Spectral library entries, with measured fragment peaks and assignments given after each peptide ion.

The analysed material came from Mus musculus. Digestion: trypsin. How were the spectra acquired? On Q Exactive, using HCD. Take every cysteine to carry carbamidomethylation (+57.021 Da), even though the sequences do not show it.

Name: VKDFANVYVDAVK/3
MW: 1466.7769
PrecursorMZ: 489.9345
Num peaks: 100
102.06 5
104.05 7
110.07 12
119.05 5
120.08 44 imm(F)
127.09 5
129.07 5
129.10 47 y1-H2O+
130.09 14 y1-NH3+
133.06 4
136.08 100 imm(Y)
138.06 7
141.10 3
143.12 8 int(AV-CO)
145.06 6
147.11 32 y1+
150.06 6
171.11 4 int(AV)
173.09 3
173.13 20
175.12 10
177.10 3
182.08 10
185.16 16
186.12 6
187.07 4 int(DA)
187.14 3
191.12 6
200.14 5
201.12 15
207.11 4
213.16 8
215.10 6 int(VD)
215.14 4
225.10 4
226.12 4
228.13 6
228.17 5 b2+
229.12 4
235.11 7 int(DF-CO)
235.14 23 int(VY-CO)
240.14 5
244.13 4 int(KD)
246.18 11 y2+
258.15 4
263.10 7 int(DF)
263.14 10 int(VY)
267.16 4
269.11 10
272.17 3
275.18 7
286.14 21 int(VDA)
288.20 3
302.19 3
315.67 6
317.22 18 y3+
329.66 4 b6-NH3++
338.18 4 b6++
347.69 4 y6++
357.21 5
365.20 13
378.17 10 int(YVD)
380.14 6
385.21 3 int(VDAV)
391.19 4
394.14 3
415.66 8
421.21 4
424.21 3
428.67 5
432.25 19 y4+
437.67 17
445.28 4
446.73 5
448.18 3 int(DFAN)
449.21 14 int(YVDA)
460.25 3
530.23 3
531.24 4
531.32 43 y5+
533.78 3
548.27 4
561.30 7 b5+
597.25 5
614.78 8
640.31 3
647.52 5
658.32 12 b6-NH3+
667.32 4
675.35 13 b6+
694.38 39 y6+
696.37 4
710.33 5
767.39 8
774.41 6 b7+
781.37 9
793.44 5 y7+
847.39 6
1010.45 4
1050.51 3
ID confidence: 0.99

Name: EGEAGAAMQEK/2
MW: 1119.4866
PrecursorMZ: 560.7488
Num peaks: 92
83.06 5
84.04 29 imm(E-H2O)
84.08 34 imm(K-NH3)
86.10 82
88.04 6
92.16 5
92.17 25
101.07 25 imm(Q)
102.06 46 a1+
104.05 5 imm(M)
110.07 37
112.09 5
127.09 5
129.07 13
129.10 44 y1-H2O+
130.05 15
130.09 18 y1-NH3+
141.07 9
147.11 48 y1+
155.08 10
158.09 11
159.11 7
169.06 27 b2-H2O+
169.10 7
173.13 11
175.12 65
185.09 10
185.17 100
187.07 22 b2+
200.10 11 int(AGA)
201.09 11
201.12 7
204.13 8
209.14 19
213.16 43
218.15 6
227.10 8
237.13 13
240.13 10
241.07 6
243.11 8
244.16 5
246.18 6
257.16 11
258.11 12 int(GEA)
258.14 25 y2-H2O+
260.20 16
270.11 9
274.19 7
275.17 23
276.16 10 y2+
284.16 18
286.14 8
289.14 5
290.15 11
298.10 41 b3-H2O+
302.17 14
303.17 7
311.13 7
316.11 9 b3+
323.13 14
341.15 5
347.23 11
351.13 7
357.28 6
360.14 19
369.14 9 b4-H2O+
386.20 9 y3-H2O+
390.20 10
397.25 6
404.21 13 y3+
414.20 8
426.16 16 b5-H2O+
445.03 6
447.22 7
451.22 5
497.20 13 b6-H2O+
508.73 7
510.73 6
520.24 11
535.25 10 y4+
542.31 6
543.27 9
606.29 28 y5+
635.26 8
677.32 13 y6+
734.35 59 y7+
805.38 27 y8+
820.34 17
885.34 10
905.43 6
907.38 83
ID confidence: 0.99